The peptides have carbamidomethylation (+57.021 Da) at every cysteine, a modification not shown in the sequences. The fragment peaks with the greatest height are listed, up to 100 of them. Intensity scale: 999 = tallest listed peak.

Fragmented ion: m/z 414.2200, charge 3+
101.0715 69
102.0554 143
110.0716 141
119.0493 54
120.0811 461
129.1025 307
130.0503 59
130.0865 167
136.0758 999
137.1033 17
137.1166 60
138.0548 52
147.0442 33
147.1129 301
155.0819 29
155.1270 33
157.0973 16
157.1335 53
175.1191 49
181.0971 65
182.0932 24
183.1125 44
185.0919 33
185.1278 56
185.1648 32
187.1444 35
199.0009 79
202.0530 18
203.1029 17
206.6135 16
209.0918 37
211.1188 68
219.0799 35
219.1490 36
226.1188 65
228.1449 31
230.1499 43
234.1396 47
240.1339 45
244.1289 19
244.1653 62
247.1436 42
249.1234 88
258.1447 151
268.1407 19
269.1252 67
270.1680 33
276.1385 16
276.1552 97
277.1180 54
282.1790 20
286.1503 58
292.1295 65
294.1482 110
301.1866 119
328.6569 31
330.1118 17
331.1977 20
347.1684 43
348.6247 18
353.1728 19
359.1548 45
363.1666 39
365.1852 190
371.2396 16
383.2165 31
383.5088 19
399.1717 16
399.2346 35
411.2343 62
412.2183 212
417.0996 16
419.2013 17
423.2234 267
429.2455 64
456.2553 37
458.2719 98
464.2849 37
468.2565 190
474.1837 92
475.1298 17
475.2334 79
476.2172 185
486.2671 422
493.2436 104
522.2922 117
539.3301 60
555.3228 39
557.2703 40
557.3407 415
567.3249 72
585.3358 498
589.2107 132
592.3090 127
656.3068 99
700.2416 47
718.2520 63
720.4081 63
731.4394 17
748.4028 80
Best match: ERLSVYQAM[+15.9949]K
Certainty: probable, 90%
Modifications: oxidation on M9
Elemental formula: C53H89N15O17S
Calculated mass: 1239.6282 Da
Mass error: +8.1 ppm
Share of listed intensity explained: 58%
Backbone bonds with an ion: 8 of 9
Protein's organism: Homo sapiens
Precursor neutral mass: 1239.638 Da
Peak labels: imm. Q at 101.0715, a1 at 102.0554, y1-H2O at 129.1025, y1-NH3 at 130.0865, imm. Y at 136.0758, y1 at 147.1129, internal AM[+15.9949] at 219.0799, y2-CH4SO at 230.1499, b2-H2O at 268.1407, b2-NH3 at 269.1252, y2-H2O at 276.1385, y2-NH3 at 277.1180, b2 at 286.1503, internal YQ at 292.1295, y2 at 294.1482, y3-CH4SO at 301.1866, y5++ at 328.6569, internal YQA at 363.1666, y3 at 365.1852, a3 at 371.2396, b3 at 399.2346, y4-CH4SO at 429.2455, a4 at 458.2719, b4-H2O at 468.2565, y4-H2O at 475.2334, y4-NH3 at 476.2172, b4 at 486.2671, y4 at 493.2436, a5 at 557.3407, b5-H2O at 567.3249, b5 at 585.3358, y5-CH4SO at 592.3090, y5 at 656.3068, a6 at 720.4081, b6 at 748.4028

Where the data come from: Sample species: Homo sapiens. Sample details: strain: HEK293; material: cells; extract: total proteome; method: SILAC labelling; fraction: 04. Enzymatic digestion was performed using trypsin. Ions fragmented via HCD.